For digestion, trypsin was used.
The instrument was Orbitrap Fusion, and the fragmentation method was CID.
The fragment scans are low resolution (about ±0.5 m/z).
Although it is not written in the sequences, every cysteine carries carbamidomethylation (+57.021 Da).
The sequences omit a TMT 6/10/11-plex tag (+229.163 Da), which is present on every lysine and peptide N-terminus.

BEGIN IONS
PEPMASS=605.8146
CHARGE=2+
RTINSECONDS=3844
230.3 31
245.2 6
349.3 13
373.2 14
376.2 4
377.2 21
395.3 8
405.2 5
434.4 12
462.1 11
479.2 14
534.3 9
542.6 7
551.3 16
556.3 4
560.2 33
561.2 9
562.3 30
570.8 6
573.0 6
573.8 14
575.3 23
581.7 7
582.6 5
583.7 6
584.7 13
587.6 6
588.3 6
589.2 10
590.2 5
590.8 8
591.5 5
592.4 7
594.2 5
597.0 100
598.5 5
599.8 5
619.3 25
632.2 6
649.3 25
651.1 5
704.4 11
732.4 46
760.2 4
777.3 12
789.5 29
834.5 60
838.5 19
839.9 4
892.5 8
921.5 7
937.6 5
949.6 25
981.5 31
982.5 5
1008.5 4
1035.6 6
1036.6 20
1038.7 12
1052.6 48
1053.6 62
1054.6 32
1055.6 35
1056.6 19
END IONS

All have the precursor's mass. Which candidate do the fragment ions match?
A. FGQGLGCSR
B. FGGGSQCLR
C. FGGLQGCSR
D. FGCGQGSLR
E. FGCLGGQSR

Choice A, FGQGLGCSR.

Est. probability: 99%
Explained peaks: 245.2 y2-NH3, 349.3 a1, 377.2 b1, 405.2 y3-NH3, 434.4 b2, 462.1 y4-NH3, 479.2 y4, 534.3 a3, 562.3 b3, 575.3 y5-NH3, 592.4 y5, 597.0 precursor-H2O²⁺, 619.3 b4, 632.2 y6-NH3, 649.3 y6, 704.4 a5, 732.4 b5, 777.3 y7, 789.5 b6, 834.5 y8, 921.5 a7, 1008.5 a8, 1036.6 b8